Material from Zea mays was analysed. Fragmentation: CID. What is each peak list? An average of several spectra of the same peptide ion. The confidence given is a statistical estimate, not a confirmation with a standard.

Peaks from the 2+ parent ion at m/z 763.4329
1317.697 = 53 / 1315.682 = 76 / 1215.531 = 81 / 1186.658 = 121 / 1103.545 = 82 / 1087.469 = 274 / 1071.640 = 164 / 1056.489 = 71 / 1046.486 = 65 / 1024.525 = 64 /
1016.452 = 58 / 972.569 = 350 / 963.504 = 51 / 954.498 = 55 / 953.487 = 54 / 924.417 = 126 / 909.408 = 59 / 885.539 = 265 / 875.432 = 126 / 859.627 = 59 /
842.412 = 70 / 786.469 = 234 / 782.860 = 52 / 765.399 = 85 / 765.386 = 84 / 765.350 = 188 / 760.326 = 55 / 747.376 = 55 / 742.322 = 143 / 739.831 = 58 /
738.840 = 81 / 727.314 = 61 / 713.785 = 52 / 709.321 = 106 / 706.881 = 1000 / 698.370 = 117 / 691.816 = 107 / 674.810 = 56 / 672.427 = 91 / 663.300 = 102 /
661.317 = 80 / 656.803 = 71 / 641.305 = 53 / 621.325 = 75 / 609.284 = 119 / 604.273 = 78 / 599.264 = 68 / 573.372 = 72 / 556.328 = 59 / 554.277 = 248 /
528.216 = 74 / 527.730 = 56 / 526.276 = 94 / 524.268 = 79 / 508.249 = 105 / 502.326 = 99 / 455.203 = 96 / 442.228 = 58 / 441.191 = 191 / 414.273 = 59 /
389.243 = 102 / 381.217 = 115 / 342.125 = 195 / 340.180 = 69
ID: IPEDVSVNVALTLR 99%
Modified residues: none
Backbone bonds with an ion: 11 of 13
Interpreted peaks: 706.881 is y13^2; 972.569 is y9; 885.539 is y8; 554.277 is b5; 786.469 is y7; 342.125 is int PED; 441.191 is int PEDV; 1071.640 is y10; 1186.658 is y11; 698.370 is y13-NH3^2; 389.243 is y3; 502.326 is y4; 455.203 is b4; 526.276 is a5; 672.427 is y6; 1315.682 is y12; 528.216 is int PEDVS; 573.372 is y5; 340.180 is b3; 1024.525 is b10; 556.328 is y5-NH3; 954.498 is b9 13C; 953.487 is b9; 641.305 is b6